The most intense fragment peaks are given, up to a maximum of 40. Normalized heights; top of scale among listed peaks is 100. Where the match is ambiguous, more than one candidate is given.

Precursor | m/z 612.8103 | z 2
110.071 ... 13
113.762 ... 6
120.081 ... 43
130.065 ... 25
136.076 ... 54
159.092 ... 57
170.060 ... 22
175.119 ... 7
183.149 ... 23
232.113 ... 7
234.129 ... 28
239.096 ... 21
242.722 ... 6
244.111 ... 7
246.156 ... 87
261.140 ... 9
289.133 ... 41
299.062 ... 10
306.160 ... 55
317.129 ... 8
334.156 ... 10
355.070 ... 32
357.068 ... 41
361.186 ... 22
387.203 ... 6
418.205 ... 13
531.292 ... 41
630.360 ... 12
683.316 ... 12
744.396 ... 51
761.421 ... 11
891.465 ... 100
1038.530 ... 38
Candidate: WFFNVIGDAR
Conf.: 99%
Modified residues: none
Formula: C59H81N15O14
Theoretical neutral mass: 1223.6087 Da
Mass error: -2.2 ppm
Backbone bonds with an ion: 9 of 9
Precursor neutral mass: 1223.606 Da
Residues whose order the peaks leave open: none
Annotated peaks: immonium F at 120.08, immonium W at 159.09, y1+ at 175.12, y2+ at 246.16, a2+ at 306.16, b2+ at 334.16, y3+ at 361.19, y4+ at 418.21, y5+ at 531.29, y6+ at 630.36, y7+ at 744.40, y8+ at 891.47, y9+ at 1038.53

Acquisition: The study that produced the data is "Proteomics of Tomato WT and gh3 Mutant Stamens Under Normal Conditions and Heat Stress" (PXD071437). Organism of origin: Solanum lycopersicum. The sample: strain: Micro-Tom; material: stamens from 10 mm floral buds. Digestion was done with trypsin. The measurements were made on Q Exactive.